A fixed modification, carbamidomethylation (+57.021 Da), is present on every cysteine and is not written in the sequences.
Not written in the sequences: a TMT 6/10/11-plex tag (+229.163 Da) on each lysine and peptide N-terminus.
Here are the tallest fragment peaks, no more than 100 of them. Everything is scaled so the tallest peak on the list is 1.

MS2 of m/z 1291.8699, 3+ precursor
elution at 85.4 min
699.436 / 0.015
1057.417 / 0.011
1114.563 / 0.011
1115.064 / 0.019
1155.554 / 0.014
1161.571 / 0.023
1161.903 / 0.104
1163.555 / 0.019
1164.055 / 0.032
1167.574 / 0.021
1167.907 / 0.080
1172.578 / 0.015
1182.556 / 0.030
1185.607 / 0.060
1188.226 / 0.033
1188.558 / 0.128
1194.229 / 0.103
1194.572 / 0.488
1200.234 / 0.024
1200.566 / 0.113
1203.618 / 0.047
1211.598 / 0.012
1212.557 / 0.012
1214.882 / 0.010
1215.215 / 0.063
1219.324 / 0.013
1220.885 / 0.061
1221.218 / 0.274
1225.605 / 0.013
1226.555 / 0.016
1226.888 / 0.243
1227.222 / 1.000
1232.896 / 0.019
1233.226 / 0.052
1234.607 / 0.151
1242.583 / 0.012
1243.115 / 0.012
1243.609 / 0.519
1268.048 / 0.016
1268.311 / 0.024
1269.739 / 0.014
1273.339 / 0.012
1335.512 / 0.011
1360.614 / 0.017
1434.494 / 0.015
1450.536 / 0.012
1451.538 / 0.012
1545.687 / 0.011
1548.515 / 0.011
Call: S(+79.97)YQGS(+79.97)QDYDDKESVNSS(+79.97)S(+79.97)QQYSVHK, 0.10; or S(+79.97)YQGS(+79.97)QDYDDKESVNS(+79.97)SS(+79.97)QQYSVHK, 0.10; or S(+79.97)YQGS(+79.97)QDYDDKESVNS(+79.97)S(+79.97)SQQYSVHK, 0.10; or S(+79.97)YQGS(+79.97)QDYDDKES(+79.97)VNSS(+79.97)SQQYSVHK, 0.10
The doubt is over which residue is modified.
Labelled peaks for the leading candidate: y4 (699.436), b7-98 (1057.417), y15-98(2+) (1114.563), y15-98(2+) M+1 (1115.064), y15(2+) (1163.555), y15(2+) M+1 (1164.055), y16-17(2+) (1212.557), b9-98 (1335.512), b10-98 (1450.536), b10-98 M+1 (1451.538), b10 (1548.515)

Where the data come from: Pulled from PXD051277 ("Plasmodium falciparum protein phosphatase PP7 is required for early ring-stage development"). organism=Plasmodium falciparum 3D7. Recorded for this sample: strain: 3D7 DiCre PP7-HA:loxP; material: schizonts (saponin-lysed parasite pellet); medium: RPMI 1640 with Albumax II in human erythrocytes; extract: SMOAC phosphopeptide enrichment, basic reversed-phase fractionation; tmt channels: vehicle (DMSO) vs rapamycin-induced PP7 disruption, 5 each; fraction: fraction 4. Digestion: trypsin. MS2 spectra: CID, acquired on Orbitrap Eclipse.